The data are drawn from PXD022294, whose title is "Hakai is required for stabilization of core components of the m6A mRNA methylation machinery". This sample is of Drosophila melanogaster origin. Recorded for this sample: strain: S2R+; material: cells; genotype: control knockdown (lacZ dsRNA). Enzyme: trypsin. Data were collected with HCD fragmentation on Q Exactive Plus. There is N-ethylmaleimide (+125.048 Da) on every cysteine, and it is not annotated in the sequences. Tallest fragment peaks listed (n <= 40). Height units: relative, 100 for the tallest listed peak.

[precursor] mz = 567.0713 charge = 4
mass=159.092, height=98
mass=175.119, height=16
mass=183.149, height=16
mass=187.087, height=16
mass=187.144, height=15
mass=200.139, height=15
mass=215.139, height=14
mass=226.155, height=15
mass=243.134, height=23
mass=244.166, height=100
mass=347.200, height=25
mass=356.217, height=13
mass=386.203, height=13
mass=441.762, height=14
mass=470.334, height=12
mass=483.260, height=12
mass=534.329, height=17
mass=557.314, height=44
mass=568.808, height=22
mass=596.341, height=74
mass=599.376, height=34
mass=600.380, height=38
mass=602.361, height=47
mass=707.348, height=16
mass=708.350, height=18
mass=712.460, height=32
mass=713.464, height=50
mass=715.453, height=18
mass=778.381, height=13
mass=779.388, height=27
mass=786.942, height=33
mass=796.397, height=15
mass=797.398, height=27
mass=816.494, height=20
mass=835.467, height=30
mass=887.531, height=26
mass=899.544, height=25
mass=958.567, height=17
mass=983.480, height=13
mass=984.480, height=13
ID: AKGEPLPPIEQFAATIGEIKR (0.99)
Modifications: none | Formula: C103H169N27O30 | Monoisotopic mass: 2264.2529 Da | Precursor error: +1.4 ppm | Intensity explained: 36% | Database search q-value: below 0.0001
Interpreted peaks: 175.119 is y1 | 200.139 is b2 | 347.200 is b7++ | 386.203 is b4 | 483.260 is b5 | 557.314 is y15+++ | 596.341 is b6 | 602.361 is y5 | 715.453 is y6 | 786.942 is y14++ | 816.494 is y7 | 835.467 is y15++ | 887.531 is y8 | 958.567 is y9